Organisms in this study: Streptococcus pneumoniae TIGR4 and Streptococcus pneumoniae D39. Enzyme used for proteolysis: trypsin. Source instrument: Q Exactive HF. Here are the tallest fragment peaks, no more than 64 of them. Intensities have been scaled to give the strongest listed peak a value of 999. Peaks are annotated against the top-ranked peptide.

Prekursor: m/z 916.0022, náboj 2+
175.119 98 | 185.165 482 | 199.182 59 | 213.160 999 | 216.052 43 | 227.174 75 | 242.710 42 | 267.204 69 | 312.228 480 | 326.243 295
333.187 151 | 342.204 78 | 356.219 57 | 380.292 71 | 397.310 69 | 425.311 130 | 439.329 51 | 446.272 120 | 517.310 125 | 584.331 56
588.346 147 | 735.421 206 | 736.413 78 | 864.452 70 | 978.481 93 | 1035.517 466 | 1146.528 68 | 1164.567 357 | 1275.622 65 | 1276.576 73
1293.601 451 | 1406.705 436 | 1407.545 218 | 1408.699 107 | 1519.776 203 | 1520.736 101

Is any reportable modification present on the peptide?
The answer is no.

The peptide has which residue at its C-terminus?
Arginine (R)

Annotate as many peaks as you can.
- y1, 175.119
- a2, 185.165
- internal IL-CO, 199.182
- b2, 213.160
- internal IL, 227.174
- b3, 312.228
- internal LVI, 326.243
- y3, 333.187
- internal ILE, 356.219
- b4, 425.311
- internal LVIL, 439.329
- y4, 446.272
- y5, 517.310
- y6, 588.346
- y7, 735.421
- y8, 864.452
- y10, 1035.517
- y11, 1164.567
- y12-NH3, 1276.576
- y12, 1293.601
- y13, 1406.705
- y14, 1519.776

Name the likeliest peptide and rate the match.
VLVILEEGNEFAALSAR
Assignment confidence: confident
Other candidates: none

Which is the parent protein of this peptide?
Large ribosomal subunit protein uL4 (rplD, Q04MN5, Streptococcus pneumoniae), residues 152 to 168.

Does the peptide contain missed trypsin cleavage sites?
Zero.

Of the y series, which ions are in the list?
y1, y3, y4, y5, y6, y7, y8, y10, y11, y12, y13 and y14.